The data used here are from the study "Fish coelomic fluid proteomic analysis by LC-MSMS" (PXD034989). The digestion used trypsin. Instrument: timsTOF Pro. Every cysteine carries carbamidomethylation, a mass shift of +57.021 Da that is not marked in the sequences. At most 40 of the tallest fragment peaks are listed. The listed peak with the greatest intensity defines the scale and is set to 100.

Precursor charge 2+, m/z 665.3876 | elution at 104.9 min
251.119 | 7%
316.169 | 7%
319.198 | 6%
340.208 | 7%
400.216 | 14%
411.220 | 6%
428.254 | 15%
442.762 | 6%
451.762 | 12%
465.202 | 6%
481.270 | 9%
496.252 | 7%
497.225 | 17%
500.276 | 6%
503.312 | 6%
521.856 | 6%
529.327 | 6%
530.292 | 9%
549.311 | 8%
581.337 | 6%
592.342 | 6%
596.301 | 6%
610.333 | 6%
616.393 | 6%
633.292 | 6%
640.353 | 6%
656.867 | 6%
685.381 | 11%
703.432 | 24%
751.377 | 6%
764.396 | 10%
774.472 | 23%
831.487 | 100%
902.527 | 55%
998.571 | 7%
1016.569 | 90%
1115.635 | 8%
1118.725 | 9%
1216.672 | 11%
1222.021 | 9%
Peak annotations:
m/z 319.198: y3 +TAK
m/z 503.312: y5 +AI
m/z 616.393: y6 +L
m/z 703.432: y7 +S
m/z 774.472: y8 +A
m/z 831.487: y9 +G
m/z 902.527: y10 +A
m/z 451.762: y10^2
m/z 1016.569: y11 +N
m/z 1115.635: y12 +V
m/z 1216.672: y13 +T
m/z 428.254: b4
m/z 442.762: y10-H2O^2
m/z 998.571: y11-H2O
m/z 500.276: y11-NH3^2
m/z 549.311: y12-H2O^2
m/z 411.220: b4-NH3
m/z 481.270: b5-H2O
m/z 656.867: precursor-NH3^2
Ranking:
1) LTVNAGASLAITAK (confidence 0.99)
Elemental formula: C58H104N16O19; Share of listed intensity explained: 71%; Bonds covered: 10 of 13; Precursor neutral mass: 1328.761 Da; Residues the ladder does not order: A10-I11, T12-K14